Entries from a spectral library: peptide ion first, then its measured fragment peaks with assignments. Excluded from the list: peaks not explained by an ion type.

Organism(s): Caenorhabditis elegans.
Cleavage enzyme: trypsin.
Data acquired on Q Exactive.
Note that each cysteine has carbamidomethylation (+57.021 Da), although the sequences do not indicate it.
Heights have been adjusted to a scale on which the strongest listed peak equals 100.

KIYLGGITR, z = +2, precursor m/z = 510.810
(84.081, 83)[imm. K-17] (86.097, 100)[imm. L/I]
(136.075, 22)[imm. Y] (175.119, 21)[y1]
(242.186, 10)[b2] (391.201, 3)[internal YLGG]
(502.299, 4)[p-17(2+)] (503.296, 29)[y5]
(616.380, 24)[y6] (779.444, 54)[y7]
(892.524, 11)[y8]
Confidence: fairly confident

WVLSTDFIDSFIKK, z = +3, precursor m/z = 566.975
(120.081, 50)[imm. F] (129.102, 29)[y1-18]
(159.092, 52)[imm. W] (258.160, 100)[a2]
(275.208, 21)[y2] (286.155, 27)[b2]
(304.114, 7)[internal STD] (332.124, 9)[internal DSF-18]
(350.135, 6)[internal DSF] (463.219, 5)[internal FIDS]
(499.283, 7)[y8(2+)] (598.319, 15)[y10-18(2+)]
(607.324, 22)[y10(2+)] (622.391, 35)[y5]
(650.840, 21)[y11(2+)] (702.340, 7)[b6]
(707.383, 27)[y12(2+)] (737.418, 70)[y6]
(756.926, 5)[y13(2+)] (850.500, 36)[y7]
(997.565, 18)[y8] (1112.594, 17)[y9]
(1213.638, 7)[y10] (1214.639, 8)[y10+i]
(1300.676, 24)[y11]
Confidence: confident

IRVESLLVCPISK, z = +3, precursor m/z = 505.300
(129.102, 81)[y1-18] (133.043, 23)[imm. C(cam)]
(227.176, 11)[internal LL] (234.145, 29)[y2]
(260.106, 8)[internal VC] (298.177, 7)[internal PIS]
(302.659, 17)[y5(2+)] (371.173, 18)[internal CPI]
(444.281, 86)[y4] (472.251, 6)[internal RVES]
(498.304, 6)[b4] (567.324, 25)[b5-18]
(585.335, 49)[b5] (604.311, 76)[y5]
(670.420, 41)[a6] (698.419, 100)[b6]
(703.381, 71)[y6] (811.502, 57)[b7]
(816.458, 21)[y7] (910.563, 16)[b8]
Confidence: confident